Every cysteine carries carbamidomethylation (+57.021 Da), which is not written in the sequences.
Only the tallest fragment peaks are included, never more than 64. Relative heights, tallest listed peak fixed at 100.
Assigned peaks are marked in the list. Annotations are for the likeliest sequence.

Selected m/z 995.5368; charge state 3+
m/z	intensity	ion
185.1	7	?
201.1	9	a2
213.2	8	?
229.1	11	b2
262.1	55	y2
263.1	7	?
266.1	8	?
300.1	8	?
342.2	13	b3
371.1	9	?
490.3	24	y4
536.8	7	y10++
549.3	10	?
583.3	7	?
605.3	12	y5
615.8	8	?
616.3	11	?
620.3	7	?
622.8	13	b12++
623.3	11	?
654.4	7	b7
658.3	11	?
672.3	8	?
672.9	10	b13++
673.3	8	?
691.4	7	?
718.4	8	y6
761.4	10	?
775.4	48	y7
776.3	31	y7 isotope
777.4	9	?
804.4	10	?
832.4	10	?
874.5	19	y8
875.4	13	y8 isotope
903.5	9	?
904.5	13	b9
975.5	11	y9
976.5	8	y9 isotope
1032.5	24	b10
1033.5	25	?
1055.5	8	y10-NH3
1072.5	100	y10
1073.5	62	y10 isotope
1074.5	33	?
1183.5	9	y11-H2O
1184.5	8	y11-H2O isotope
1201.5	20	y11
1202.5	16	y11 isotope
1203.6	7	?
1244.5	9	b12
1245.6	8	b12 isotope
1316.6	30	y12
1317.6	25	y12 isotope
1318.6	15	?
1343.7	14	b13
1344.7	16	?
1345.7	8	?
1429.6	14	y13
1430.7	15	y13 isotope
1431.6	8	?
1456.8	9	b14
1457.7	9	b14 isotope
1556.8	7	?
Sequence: LDLAAGLLHQPDVLVLDEPTVGLDIDSR
How sure: high, 99%
Modifications: none
Theoretical neutral mass: 2983.5866 Da
Precursor error: +0.7 ppm
Share of listed intensity explained: 69%
Protein match: Daunorubicin resistance ABC transporter ATPase subunit (Tery_4160, Q10X58)
Organism: Trichodesmium erythraeum
Neutral mass: 2983.589 Da
Residues whose order the peaks leave open: L1-D2, A4-L7, L8-H9, P11-D12, I25-D26, S27-R28

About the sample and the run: The sample comes from Trichodesmium erythraeum IMS101. Sample details: strain: IMS101. The peptides result from digestion with trypsin. The mass spectrometer used for acquisition was Orbitrap Fusion. Fragment tolerance: 0.5 m/z.